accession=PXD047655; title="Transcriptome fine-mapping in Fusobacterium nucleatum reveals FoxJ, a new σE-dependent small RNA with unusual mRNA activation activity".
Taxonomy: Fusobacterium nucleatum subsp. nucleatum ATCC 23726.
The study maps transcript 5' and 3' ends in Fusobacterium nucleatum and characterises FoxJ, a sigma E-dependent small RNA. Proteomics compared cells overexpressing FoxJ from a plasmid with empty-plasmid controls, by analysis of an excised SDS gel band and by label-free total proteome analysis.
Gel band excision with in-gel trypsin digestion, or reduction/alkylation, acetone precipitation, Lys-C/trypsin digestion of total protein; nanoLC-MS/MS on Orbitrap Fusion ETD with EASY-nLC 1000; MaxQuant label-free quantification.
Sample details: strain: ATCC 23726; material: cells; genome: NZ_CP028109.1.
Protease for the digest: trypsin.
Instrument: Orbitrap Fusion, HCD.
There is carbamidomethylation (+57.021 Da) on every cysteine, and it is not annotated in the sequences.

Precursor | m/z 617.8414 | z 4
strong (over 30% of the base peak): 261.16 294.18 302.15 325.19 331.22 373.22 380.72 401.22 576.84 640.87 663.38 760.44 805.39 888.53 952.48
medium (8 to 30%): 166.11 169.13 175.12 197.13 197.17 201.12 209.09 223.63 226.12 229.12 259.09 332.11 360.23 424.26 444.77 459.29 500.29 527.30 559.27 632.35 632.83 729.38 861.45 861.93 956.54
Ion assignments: y2 +NK at 261.16 | y3 +V at 360.23 | y4 +V at 459.29 | y6 +GF at 663.38 | y7 +P at 760.44 | y7²⁺ at 380.72 | b5 at 559.27 | b7 +IG at 729.38 | b9 +KV at 956.54 | b10²⁺ +P at 527.30 | b11²⁺ +V at 576.84 | b12²⁺ +Q at 640.87 | b12-NH3²⁺ at 632.35 | int APG at 226.12 | int PGF at 302.15 | int PVQ at 325.19 | int SED at 332.11 | int PGFV at 401.22 | int VPVQ at 424.26 | int PGFVV at 500.29
Putative peptide: KVSEDIGKVPVQVEEAPGFVVNK (very high)
Mods: none | Error: +1.7 ppm | Explained intensity: 57% | Backbone bonds with an ion: 11 of 22 | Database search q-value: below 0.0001 | Protein match: 3-hydroxyacyl-CoA dehydrogenase, NAD binding domain protein (hbd, D5RAC0) | Location: 164-186 | Organism: Fusobacterium nucleatum | Observed mass: 2467.336 Da | Stretches of unproven order: K1-D5, I6-G7, K8-V9, V13-A16, G18-F19, N22-K23